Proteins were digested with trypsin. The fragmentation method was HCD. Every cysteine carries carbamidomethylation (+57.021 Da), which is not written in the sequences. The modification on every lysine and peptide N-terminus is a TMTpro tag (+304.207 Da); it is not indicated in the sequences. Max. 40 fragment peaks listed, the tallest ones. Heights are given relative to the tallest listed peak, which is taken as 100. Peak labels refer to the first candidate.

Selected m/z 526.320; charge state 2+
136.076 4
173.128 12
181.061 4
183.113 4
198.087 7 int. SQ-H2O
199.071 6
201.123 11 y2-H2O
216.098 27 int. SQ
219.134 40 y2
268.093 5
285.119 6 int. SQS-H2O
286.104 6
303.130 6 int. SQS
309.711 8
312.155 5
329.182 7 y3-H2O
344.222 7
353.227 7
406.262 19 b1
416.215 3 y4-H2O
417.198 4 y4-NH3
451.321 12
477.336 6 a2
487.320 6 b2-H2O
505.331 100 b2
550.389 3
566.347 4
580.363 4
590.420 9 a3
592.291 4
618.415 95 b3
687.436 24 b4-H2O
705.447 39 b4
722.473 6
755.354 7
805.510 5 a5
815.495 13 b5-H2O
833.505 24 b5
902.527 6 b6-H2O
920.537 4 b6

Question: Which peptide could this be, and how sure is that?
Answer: TVISQSL
P(correct): 85%
Other candidates: TVLSQSL (10%)
The sequence fits with Ile and with Leu.

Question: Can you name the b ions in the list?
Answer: b1, b2, b3, b4, b5 and b6.

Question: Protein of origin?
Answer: V-type proton ATPase catalytic subunit A (Atp6v1a, P50516), residues 257 to 263 (other genes whose proteins hold it: 2).

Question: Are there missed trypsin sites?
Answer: None present.